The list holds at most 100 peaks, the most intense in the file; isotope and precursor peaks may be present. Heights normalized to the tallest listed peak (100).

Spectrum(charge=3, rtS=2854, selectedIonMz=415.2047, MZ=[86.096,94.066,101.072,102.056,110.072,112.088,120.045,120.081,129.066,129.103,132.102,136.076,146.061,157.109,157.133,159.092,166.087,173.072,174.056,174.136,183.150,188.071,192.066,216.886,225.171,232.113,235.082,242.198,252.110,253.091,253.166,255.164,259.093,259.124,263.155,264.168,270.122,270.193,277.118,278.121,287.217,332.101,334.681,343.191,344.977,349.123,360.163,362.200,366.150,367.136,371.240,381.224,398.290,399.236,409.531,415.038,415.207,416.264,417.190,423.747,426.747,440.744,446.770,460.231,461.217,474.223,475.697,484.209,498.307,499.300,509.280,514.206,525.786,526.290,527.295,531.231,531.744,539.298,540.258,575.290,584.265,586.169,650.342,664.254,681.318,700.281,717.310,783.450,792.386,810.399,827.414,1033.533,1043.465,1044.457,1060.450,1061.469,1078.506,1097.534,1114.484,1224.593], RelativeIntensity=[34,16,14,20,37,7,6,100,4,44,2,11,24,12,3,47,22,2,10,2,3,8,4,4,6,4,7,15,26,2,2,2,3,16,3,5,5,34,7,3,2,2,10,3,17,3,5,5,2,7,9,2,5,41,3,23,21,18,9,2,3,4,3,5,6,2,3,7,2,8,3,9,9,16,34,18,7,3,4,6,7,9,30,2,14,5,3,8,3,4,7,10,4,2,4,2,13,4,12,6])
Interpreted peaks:
m/z 166.087: y1
m/z 417.190: y3
m/z 531.231: y4
m/z 717.310: y5
m/z 270.193: b2
m/z 399.236: b3
m/z 527.295: b4
m/z 827.414: b6
m/z 1078.506: b8
m/z 514.206: y4-NH3
m/z 700.281: y5-NH3
m/z 253.166: b2-NH3
m/z 381.224: b3-H2O
m/z 509.280: b4-H2O
m/z 810.399: b6-NH3
m/z 474.223: b7-NH3 2+
m/z 242.198: a2
m/z 371.240: a3
m/z 499.300: a4
m/z 409.531: parent-NH3 3+
m/z 415.207: parent 3+
m/z 252.110: NH internal
m/z 366.150: NHN internal
m/z 86.096: L/I immonium
m/z 101.072: Q immonium
m/z 102.056: E immonium
m/z 110.072: H immonium
m/z 112.088: R-NH3 immonium
m/z 120.081: F immonium
m/z 159.092: W immonium
Top hit: RIEQWNHNF (prob. 99%)
Formula: C56H78N18O15; Theoretical neutral mass: 1242.5894 Da; Mass error: +2.3 ppm; Backbone bonds with an ion: 6 of 8; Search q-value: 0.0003; Residues the ladder does not order: R1-I2, H7-N8

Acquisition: Origin (species): Homo sapiens. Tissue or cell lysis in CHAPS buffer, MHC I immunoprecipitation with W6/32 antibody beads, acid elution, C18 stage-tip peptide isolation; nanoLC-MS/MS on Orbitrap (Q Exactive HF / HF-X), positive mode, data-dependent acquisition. Take into account that no protease digestion was applied to these peptides.